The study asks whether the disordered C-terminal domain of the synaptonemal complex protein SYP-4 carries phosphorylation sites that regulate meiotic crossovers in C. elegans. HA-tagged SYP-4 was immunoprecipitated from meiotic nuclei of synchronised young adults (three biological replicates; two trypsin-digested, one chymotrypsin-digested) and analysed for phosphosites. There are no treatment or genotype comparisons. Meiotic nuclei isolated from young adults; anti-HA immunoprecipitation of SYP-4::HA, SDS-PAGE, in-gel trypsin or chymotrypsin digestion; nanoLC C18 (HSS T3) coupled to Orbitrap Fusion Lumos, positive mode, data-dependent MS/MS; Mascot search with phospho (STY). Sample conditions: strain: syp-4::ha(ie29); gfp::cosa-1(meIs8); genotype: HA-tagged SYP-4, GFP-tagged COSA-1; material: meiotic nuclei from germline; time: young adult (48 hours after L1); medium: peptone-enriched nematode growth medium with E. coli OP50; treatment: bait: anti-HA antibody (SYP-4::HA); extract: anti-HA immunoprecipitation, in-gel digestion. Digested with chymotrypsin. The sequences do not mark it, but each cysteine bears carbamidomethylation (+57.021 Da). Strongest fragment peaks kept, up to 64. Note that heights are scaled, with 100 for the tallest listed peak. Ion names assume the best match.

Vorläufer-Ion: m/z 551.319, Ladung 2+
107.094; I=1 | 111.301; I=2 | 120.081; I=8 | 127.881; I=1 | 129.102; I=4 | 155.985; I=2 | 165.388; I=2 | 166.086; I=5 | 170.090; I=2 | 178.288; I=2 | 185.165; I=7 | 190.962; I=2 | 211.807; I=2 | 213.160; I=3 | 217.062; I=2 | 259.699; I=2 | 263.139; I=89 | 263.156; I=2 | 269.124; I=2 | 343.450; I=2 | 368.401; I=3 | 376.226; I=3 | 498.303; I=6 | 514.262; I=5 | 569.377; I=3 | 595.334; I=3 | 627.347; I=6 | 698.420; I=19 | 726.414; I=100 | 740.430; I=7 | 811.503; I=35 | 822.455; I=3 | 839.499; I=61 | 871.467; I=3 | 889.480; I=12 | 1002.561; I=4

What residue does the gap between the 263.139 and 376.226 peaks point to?
The interval measures 113.087 and matches leucine or isoleucine (L/I), residue mass 113.084.

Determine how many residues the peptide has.
The peptide has 9 residues.

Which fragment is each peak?
imm F (120.081) | y1 (166.086) | a2 (185.165) | b2 (213.160) | y2 (263.139) | y3 (376.226) | b4 (498.303) | internal-ERVE (514.262) | a6 (698.420) | b6 (726.414) | a7 (811.503) | b7 (839.499) | y7-18 (871.467) | y7 (889.480) | y8 (1002.561)

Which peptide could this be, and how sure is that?
#1 VLERVELPF | 99%

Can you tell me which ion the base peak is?
Peak at m/z 726.414, assigned b6: the first 6 residues (VLERVE), charge 1+.

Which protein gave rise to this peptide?
Vitellogenin-6 (vit-6, P18948), residues 1299 to 1307.